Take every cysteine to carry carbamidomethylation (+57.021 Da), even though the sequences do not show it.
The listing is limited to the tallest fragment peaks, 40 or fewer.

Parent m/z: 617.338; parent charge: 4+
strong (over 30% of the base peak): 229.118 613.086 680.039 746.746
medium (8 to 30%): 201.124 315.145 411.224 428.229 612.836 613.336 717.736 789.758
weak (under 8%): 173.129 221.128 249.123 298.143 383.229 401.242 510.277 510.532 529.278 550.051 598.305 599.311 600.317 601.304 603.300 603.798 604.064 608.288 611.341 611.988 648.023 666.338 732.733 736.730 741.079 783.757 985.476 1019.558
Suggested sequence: VESLPASQAHMLETTTKSVIPVK (prob. 0.60) / another sequence or form (prob. 0.40)
Precursor neutral mass: 2465.323 Da
Assignments:
680.039 → y19+++
746.746 → y21+++
229.118 → b2
613.086 → precursor-NH3++++
613.336 → precursor-NH3++++ 13C
612.836 → precursor-H2O++++
201.124 → a2
789.758 → y22+++
411.224 → b4-H2O
717.736 → y20+++
1019.558 → y19++
298.143 → b3-H2O

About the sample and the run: Conditions of this sample: run type: standard. Spectra were acquired by HCD fragmentation. Material: synthetic peptides.